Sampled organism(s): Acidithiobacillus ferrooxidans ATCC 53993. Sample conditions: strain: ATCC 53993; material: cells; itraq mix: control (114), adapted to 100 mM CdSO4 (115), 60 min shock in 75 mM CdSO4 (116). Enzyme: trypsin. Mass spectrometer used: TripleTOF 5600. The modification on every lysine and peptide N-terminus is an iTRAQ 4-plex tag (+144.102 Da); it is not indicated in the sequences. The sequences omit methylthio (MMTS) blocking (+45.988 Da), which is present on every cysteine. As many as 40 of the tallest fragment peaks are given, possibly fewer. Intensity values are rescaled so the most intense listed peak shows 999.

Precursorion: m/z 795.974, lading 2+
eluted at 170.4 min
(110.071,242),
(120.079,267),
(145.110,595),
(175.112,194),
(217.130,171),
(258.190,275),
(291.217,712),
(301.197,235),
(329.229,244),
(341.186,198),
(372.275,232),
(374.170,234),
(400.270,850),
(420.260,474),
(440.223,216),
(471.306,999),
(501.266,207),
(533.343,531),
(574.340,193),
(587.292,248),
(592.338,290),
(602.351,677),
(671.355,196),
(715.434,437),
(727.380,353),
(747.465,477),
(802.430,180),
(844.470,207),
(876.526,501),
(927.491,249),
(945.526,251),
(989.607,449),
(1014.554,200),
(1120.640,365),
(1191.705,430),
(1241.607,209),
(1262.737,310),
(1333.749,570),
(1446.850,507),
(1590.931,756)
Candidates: {"LAAAMLETLLEK": 0.99}
Cleavages seen: 11 of 11; From protein: Uncharacterized protein (DN052_00240, A0A2W1KGN4); Organism: Acidithiobacillus ferrooxidans; Neutral mass: 1589.933 Da; Order not fixed by the main ion series: none
Labelled peaks: 145.110 is tag ion, 258.190 is b1, 291.217 is y1, 329.229 is b2, 372.275 is a3, 400.270 is b3, 420.260 is y2, 471.306 is b4, 533.343 is y3, 602.351 is b5, 715.434 is b6, 747.465 is y5, 844.470 is b7, 876.526 is y6, 927.491 is b8-H2O, 945.526 is b8, 989.607 is y7, 1120.640 is y8, 1262.737 is y10, 1333.749 is y11